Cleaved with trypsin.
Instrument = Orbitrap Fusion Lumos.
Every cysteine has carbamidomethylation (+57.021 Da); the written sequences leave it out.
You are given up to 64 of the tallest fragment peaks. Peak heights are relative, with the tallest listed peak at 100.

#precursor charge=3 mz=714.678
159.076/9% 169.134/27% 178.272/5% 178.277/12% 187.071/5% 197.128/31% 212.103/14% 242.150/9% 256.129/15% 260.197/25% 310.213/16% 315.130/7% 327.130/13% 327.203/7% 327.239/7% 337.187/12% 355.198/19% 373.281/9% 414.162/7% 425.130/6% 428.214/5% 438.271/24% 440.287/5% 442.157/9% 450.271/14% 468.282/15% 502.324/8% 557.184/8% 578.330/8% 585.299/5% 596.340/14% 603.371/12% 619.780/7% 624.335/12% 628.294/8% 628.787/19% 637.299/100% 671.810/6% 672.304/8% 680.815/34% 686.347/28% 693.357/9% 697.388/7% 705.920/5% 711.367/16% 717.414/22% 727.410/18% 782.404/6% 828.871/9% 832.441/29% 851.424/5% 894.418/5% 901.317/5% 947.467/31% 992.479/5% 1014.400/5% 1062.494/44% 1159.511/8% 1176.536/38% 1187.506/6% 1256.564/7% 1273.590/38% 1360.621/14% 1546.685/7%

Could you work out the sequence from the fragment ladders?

Converting the precursor at m/z 714.678 (3+) to neutral mass gives 2141.012 Da.

y series (read from the C-terminus; start 19.018, water plus a proton):
y2 260.197: +241.179 = possibly K + L/I (order not shown)
y3 373.281: +113.084 = L/I
y4 502.324: +129.043 = E
y5 603.371: +101.047 = T
y6 717.414: +114.043 = N
y7 832.441: +115.027 = D
y8 947.467: +115.026 = D
y9 1062.494: +115.027 = D
y10 1176.536: +114.042 = N
y11 1273.590: +97.054 = P
y12 1360.621: +87.031 = S
y ion 1546.685: +186.064 = possibly W, or A + D, or E + G (order not shown)
Subtracting the last y ion from MH+: 595.33 = a stretch that the mass alone does not identify

b-ion series, N-terminus onward, starting at 1.007 (a proton):
b2 159.076: +158.069 = possibly A + S, or G + T (order not shown)
b3 256.129: +97.053 = P
b4 355.198: +99.069 = V
b5 468.282: +113.084 = L/I
b6 596.340: +128.058 = Q
b ion 782.404: +186.064 = possibly W, or A + D, or E + G (order not shown)

From these steps alone: [158.069 Da]PVLQ[186.064 Da]SPNDDDNTEL[241.179 Da]. Mass does not tell L from I, so L stands for either.

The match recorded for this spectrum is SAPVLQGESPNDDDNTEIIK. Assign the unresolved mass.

- SA: calculated 158.069, observed 158.069
- GE: calculated 186.064, observed 186.064
- IK: calculated 241.179, observed 241.179
Whole peptide: calculated 2141.012 Da, measured 2141.012.

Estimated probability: 99%
Marked peaks: 159.076 b2, 169.134 internal-PV-CO, 187.071 internal-GE, 197.128 internal-PV, 212.103 internal-PN, 242.150 internal-LQ, 256.129 b3, 260.197 y2, 310.213 internal-PVL, 315.130 internal-QGE, 327.130 internal-PND, 327.203 a4, 337.187 b4-H2O, 355.198 b4, 373.281 y3, 414.162 internal-SPND, 428.214 internal-LQGE, 438.271 internal-PVLQ, 440.287 a5, 442.157 internal-PNDD, 450.271 b5-H2O, 468.282 b5, 502.324 y4, 557.184 internal-PNDDD, 578.330 b6-H2O, 596.340 b6, 603.371 y5, 624.335 internal-PVLQGE, 628.294 y11-H2O^2+, 628.787 y11-NH3^2+, 637.299 y11^2+, 671.810 y12-H2O^2+, 672.304 y12-NH3^2+, 680.815 y12^2+, 717.414 y6, 782.404 b8, 828.871 y15-H2O^2+, 832.441 y7, 851.424 b9-H2O, 894.418 y16^2+, 947.467 y8, 992.479 y18^2+, 1062.494 y9, 1159.511 y10-NH3, 1176.536 y10, 1256.564 y11-NH3, 1273.590 y11, 1360.621 y12, 1546.685 y14